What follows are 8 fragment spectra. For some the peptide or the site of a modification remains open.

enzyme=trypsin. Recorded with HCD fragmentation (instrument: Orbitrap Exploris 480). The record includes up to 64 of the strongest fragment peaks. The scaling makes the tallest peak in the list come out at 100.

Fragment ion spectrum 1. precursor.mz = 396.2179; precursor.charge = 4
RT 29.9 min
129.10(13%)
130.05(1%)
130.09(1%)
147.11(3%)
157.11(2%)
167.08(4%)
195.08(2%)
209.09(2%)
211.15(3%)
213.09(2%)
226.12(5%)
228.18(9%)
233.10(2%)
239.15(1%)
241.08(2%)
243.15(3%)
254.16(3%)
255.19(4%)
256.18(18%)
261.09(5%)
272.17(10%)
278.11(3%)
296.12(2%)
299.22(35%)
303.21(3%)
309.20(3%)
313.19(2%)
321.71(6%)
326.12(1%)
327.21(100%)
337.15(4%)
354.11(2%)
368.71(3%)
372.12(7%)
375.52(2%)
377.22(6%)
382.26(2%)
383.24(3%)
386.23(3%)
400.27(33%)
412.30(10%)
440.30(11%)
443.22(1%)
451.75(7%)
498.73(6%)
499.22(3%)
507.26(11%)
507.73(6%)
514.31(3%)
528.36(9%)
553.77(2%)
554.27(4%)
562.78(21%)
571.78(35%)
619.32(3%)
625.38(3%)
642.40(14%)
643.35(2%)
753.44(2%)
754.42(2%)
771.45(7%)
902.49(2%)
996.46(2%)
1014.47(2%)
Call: RVALEE[Dehydrated]MENKPRK
Confidence in the match: 85%
Close rivals: none found
Stretches of unproven order: R1-V2
Ions assigned: y1-H2O = 129.10, y1-NH3 = 130.09, y1 = 147.11, int. EE[Dehydrated]-CO = 213.09, a2 = 228.18, int. ME-CO = 233.10, b2-NH3 = 239.15, int. EE[Dehydrated] = 241.08, int. NK = 243.15, int. PR = 254.16, b2 = 256.18, int. ME = 261.09, a3 = 299.22, y2 = 303.21, b3-H2O = 309.20, y5-NH3++ = 313.19, y5++ = 321.71, b3 = 327.21, int. EE[Dehydrated]M-H2O = 354.11, int. EE[Dehydrated]M = 372.12, y6-H2O++ = 377.22, y3-H2O = 382.26, y3-NH3 = 383.24, y6++ = 386.23, y3 = 400.27, a4 = 412.30, b4 = 440.30, y7++ = 451.75, y8++ = 507.26, y4 = 528.36, y9-H2O++ = 562.78, y9++ = 571.78, y10-H2O++ = 619.32, y5-NH3 = 625.38, y5 = 642.40, y6-H2O = 753.44, y6-NH3 = 754.42, y6 = 771.45, y7 = 902.49

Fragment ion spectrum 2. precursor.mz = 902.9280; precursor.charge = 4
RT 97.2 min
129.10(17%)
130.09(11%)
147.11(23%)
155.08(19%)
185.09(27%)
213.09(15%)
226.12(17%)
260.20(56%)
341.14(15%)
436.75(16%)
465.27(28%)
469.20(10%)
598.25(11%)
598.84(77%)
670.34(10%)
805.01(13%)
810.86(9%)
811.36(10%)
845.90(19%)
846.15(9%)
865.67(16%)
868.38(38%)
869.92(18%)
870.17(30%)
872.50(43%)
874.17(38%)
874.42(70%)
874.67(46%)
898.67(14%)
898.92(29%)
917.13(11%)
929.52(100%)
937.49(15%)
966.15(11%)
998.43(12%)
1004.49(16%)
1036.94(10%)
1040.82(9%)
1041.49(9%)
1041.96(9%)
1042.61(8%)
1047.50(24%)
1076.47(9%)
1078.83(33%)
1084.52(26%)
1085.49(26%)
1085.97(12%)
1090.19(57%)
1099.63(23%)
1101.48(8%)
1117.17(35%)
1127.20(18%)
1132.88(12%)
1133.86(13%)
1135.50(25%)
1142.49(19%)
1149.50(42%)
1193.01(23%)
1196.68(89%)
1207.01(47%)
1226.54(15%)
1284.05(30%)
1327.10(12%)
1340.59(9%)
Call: not identified

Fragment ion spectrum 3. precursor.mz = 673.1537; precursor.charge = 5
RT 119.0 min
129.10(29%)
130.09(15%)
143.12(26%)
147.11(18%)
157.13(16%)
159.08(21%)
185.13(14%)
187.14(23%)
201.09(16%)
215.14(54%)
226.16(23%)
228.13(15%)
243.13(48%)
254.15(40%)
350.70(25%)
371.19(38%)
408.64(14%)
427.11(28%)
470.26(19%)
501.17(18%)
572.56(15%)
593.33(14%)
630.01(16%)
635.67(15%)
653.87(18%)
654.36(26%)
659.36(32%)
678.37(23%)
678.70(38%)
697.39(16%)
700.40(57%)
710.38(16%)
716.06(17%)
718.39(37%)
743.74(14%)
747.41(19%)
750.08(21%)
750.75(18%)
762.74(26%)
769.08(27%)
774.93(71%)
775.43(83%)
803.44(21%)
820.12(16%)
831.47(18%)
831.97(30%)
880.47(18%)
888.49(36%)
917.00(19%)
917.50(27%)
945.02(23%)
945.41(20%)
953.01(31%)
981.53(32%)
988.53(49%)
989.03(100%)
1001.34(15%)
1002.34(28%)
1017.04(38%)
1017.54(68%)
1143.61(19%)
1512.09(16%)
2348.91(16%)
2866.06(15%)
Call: LEQVSSDE[Carbamidomethyl]GIGTLAENLLEALREHPDVNKK
Confidence in the match: 15%
Close rivals: LEQVSSD[Carbamidomethyl]EGIGTLAENLLEALREHPDVNKK, 10%; LEQVSSDEGIGTLAE[Carbamidomethyl]NLLEALREHPDVNKK, 10%
Ions assigned (first sequence): y1-H2O = 129.10, y1-NH3 = 130.09, y1 = 147.11, a2 = 215.14, int. GIG = 228.13, b2 = 243.13, y6++ = 350.70, b3 = 371.19, b4 = 470.26, y16+++ = 635.67, y11++ = 653.87, y11++ 13C = 654.36, y17+++ = 659.36, y6 = 700.40, y12++ = 718.39, y13++ = 774.93, y13++ 13C = 775.43, y14++ = 831.47, y14++ 13C = 831.97, y15++ = 888.49, b8 = 945.41, y16++ = 953.01, y17++ = 988.53, y17++ 13C = 989.03

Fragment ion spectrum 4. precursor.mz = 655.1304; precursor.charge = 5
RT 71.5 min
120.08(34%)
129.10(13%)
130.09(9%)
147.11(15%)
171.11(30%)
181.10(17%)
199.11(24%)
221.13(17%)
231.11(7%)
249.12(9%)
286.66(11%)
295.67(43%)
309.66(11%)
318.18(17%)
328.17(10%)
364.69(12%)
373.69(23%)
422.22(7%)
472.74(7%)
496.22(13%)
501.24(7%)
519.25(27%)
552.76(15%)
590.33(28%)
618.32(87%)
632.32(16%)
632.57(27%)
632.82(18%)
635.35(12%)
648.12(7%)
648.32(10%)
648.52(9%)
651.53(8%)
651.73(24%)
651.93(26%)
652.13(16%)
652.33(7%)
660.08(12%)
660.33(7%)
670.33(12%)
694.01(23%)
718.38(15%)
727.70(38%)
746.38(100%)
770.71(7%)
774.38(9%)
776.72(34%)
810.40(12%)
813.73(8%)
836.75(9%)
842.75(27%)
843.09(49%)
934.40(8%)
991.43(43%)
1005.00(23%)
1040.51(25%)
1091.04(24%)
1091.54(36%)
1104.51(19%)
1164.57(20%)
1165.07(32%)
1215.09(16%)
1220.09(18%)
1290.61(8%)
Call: SSRTSVQPTFTASQYRALSVLGC[Carbamidomethyl]GH[Carbamidomethyl]TSSTK
Confidence in the match: 60%
Close rivals: none found
Ions assigned: imm. F = 120.08, y1-H2O = 129.10, y1-NH3 = 130.09, y1 = 147.11, int. LG = 171.11, int. PT-H2O = 181.10, int. PT = 199.11, int. TF-CO = 221.13, int. TF-H2O = 231.11, int. TF = 249.12, b6++ = 309.66, b7-H2O++ = 364.69, b7++ = 373.69, y4 = 422.22, b9++ = 472.74, y9++ = 496.22, b5-H2O = 501.24, b5 = 519.25, y10++ = 552.76, a6 = 590.33, b6 = 618.32, b12++ = 632.32, b12++ 13C = 632.82, p-H2O^5 = 651.53, p-NH3^5 = 651.73, p-NH3^5 13C = 651.93, p-NH3^5 13C2 = 652.13, p-NH3^5 13C3 = 652.33, y18+++ = 670.33, y19+++ = 694.01, a7 = 718.38, y20+++ = 727.70, b7 = 746.38, y7 = 774.38, y21+++ = 776.72, y22+++ = 810.40, y23+++ = 842.75, y23+++ 13C = 843.09, y8 = 934.40, y9 = 991.43, y18++ = 1005.00, y19++ = 1040.51, y20++ = 1091.04, b10 = 1091.54, y10 = 1104.51, y21++ = 1164.57, y21++ 13C = 1165.07, y22++ = 1215.09, y12 = 1290.61

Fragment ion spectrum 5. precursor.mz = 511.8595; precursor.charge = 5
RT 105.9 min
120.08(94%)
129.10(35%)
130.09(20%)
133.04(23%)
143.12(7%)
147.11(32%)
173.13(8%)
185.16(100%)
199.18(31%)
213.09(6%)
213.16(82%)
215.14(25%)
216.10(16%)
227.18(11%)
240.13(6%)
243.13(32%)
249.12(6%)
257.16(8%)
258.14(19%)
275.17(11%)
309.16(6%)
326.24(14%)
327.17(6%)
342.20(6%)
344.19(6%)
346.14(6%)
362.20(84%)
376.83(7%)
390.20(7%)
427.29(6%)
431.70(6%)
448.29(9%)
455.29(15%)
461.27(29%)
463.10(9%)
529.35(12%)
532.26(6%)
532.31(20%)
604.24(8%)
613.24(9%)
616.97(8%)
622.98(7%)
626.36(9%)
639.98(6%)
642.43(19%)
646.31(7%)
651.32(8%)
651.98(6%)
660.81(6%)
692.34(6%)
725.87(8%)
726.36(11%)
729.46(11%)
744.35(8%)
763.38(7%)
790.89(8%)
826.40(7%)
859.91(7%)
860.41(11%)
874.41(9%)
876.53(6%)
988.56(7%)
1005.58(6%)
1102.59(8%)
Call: VLIEFSLLRLENPDEAC[Carbamidomethyl]AVSQK and an aluminium ion in place of three protons (+23.958 Da), position not fixed by the fragments
Confidence in the match: 90%
Close rivals: none found
Ions assigned: imm. F = 120.08, y1-H2O = 129.10, y1-NH3 = 130.09, imm. C(cam) = 133.04, y1 = 147.11, a2 = 185.16, int. LI-CO = 199.18, b2 = 213.16, int. IE-CO = 215.14, int. SQ = 216.10, int. LI = 227.18, int. IE = 243.13, y2-H2O = 257.16, y2-NH3 = 258.14, y2 = 275.17, b3 = 326.24, y3-H2O = 344.19, y3 = 362.20, int. IEF = 390.20, a4 = 427.29, b4 = 455.29, y4 = 461.27, y5 = 532.31, y11-NH3++ = 613.24, y16+++ = 622.98, y17+++ = 651.98, y6 = 692.34, y7 = 763.38, y8-H2O = 874.41

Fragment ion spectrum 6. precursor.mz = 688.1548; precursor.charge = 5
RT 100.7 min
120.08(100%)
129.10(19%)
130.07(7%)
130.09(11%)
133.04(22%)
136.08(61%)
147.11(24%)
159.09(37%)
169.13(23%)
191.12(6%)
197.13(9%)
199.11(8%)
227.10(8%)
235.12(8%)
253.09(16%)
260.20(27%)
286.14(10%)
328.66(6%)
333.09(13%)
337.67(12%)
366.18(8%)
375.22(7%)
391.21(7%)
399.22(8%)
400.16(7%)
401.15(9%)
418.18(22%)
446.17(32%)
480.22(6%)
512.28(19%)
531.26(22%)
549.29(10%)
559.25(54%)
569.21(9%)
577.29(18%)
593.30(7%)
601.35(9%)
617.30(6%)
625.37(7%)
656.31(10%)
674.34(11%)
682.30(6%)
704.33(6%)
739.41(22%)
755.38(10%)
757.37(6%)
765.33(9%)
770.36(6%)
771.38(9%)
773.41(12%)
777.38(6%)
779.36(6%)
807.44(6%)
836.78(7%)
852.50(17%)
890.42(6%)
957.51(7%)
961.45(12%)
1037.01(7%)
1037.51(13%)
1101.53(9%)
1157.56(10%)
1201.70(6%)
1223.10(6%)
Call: [Carbamidomethyl]-DC[Carbamidomethyl]HVLTFSSSGSVSDHLVLHPQLATGNFIIK
Confidence in the match: 25%
Close rivals: D[Carbamidomethyl]C[Carbamidomethyl]HVLTFSSSGSVSDHLVLHPQLATGNFIIK, 10%
Ions assigned (first sequence): imm. F = 120.08, y1-H2O = 129.10, y1-NH3 = 130.09, imm. C(cam) = 133.04, y1 = 147.11, y2 = 260.20, b2 = 333.09, int. DHL = 366.18, b4 = 569.21, y11++ = 601.35, b5 = 682.30, b6-H2O = 765.33, y23+++ = 807.44, y11 = 1201.70

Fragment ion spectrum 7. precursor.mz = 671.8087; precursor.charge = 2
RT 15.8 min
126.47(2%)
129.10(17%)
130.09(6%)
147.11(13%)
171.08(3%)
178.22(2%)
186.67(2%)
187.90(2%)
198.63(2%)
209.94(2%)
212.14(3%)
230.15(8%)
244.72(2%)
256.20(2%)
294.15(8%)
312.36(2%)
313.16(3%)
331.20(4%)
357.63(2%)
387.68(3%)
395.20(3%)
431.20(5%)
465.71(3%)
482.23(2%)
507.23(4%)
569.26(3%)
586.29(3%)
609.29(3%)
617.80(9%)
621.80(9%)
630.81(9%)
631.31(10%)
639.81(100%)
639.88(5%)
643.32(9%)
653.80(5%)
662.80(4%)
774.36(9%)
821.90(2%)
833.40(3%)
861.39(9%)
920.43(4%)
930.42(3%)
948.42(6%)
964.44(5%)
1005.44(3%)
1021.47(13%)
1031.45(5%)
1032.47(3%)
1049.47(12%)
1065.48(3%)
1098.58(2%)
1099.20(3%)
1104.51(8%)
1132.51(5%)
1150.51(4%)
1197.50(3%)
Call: [Carbamidomethyl]-RTPSSGMSSTM[Oxidation]K
Confidence in the match: 50%
Close rivals: none found
Ions assigned: y1-H2O = 129.10, y1-NH3 = 130.09, y1 = 147.11, y2-CH4SO = 230.15, y2 = 294.15, b6-H2O++ = 313.16, y3-CH4SO = 331.20, b7++ = 387.68, y3 = 395.20, b8++ = 431.20, b9-H2O++ = 465.71, y4 = 482.23, y5 = 569.26, b5 = 586.29, p-CH4SO++ = 639.81, b6 = 643.32, p-H2O++ = 662.80, b7 = 774.36, a8 = 833.40, b8 = 861.39, a9 = 920.43, b9-H2O = 930.42, b9 = 948.42, y10-CH4SO = 964.44, b10-H2O = 1031.45, b10 = 1049.47, b11-CH4SO = 1132.51

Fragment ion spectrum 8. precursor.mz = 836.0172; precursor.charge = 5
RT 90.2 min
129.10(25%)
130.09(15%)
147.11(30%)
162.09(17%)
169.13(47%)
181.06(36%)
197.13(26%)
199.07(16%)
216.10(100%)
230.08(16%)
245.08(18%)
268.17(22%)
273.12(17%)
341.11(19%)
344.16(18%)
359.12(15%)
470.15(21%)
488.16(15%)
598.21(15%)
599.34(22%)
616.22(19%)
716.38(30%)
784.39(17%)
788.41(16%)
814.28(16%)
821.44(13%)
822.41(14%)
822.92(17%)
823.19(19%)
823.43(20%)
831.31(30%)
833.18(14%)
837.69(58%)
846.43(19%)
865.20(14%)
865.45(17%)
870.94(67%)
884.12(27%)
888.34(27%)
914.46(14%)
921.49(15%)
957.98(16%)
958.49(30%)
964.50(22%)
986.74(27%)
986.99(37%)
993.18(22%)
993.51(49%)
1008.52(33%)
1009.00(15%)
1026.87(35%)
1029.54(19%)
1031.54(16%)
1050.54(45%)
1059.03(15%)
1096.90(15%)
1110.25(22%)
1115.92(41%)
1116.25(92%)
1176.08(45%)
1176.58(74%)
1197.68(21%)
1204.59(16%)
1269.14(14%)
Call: SQQNDEEPVATSQLLKPH[Carbamidomethyl]TTSSPPDM[Oxidation]SPFFLRQYVK
Confidence in the match: 20%
Close rivals: SQQNDEEPVATSQLLK[Carbamidomethyl]PHTTSSPPDM[Oxidation]SPFFLRQYVK, 10%
Ions assigned (first sequence): y1-H2O = 129.10, y1-NH3 = 130.09, y1 = 147.11, b2-NH3 = 199.07, b2 = 216.10, int. PVA = 268.17, int. NDE-H2O = 341.11, b3 = 344.16, int. NDE = 359.12, int. NDEE = 488.16, y9++ = 599.34, y11++ = 716.38, b7-NH3 = 814.28, y13++ = 822.41, b7 = 831.31, y14++ = 870.94, y15++ = 914.46, y23+++ = 921.49, y16++ = 957.98, y16++ 13C = 958.49, y25+++ = 993.18, y25+++ 13C = 993.51, y26+++ = 1026.87, y27+++ = 1050.54, y18++ = 1059.03, y29+++ = 1115.92, y29+++ 13C = 1116.25, y9 = 1197.68, y20++ = 1204.59